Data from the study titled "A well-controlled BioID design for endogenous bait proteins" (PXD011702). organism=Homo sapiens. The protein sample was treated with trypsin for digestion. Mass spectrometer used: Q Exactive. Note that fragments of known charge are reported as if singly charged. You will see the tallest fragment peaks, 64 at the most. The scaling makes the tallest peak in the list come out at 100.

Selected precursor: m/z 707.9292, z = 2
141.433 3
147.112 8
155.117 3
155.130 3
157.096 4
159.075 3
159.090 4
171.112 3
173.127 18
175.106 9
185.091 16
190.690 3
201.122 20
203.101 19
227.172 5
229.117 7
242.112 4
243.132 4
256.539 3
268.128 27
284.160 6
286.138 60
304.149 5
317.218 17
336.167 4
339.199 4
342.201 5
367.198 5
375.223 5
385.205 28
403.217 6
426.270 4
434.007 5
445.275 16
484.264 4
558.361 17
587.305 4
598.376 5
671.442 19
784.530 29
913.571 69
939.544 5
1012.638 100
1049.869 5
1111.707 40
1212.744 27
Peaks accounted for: y1+ +K = 147.112, y3+ +AV = 317.218, y4+ +Q = 445.275, y5+ +L = 558.361, y6+ +I = 671.442, y7+ +I = 784.530, y8+ +E = 913.571, y9+ +V = 1012.638, y10+ +V = 1111.707, y11+ +T = 1212.744, b2+ +TT = 203.101, b3+ +T = 304.149, b4+ +V = 403.217, b2-H2O+ = 185.091, b3-H2O+ = 286.138, b4-H2O+ = 385.205, a2+ = 175.106, a4+ = 375.223, internal AV = 171.112, internal TV-CO = 173.127, internal TV = 201.122, internal II = 227.172, internal VE = 229.117, internal EI = 243.132, internal VEI = 342.201, internal ILQA = 426.270
Interpretation: TTTVVEIILQAVK (99%)
Elemental formula: C64H115N15O20 | Calculated mass: 1413.8443 Da | Intensity explained: 84% | Bonds covered: 10 of 12 | Source protein: DNA-binding protein SMUBP-2 (IGHMBP2, P38935) | Location: 221-233 | Organism: Homo sapiens | Measured neutral mass: 1413.844 Da | Order taken from the database: A11-V12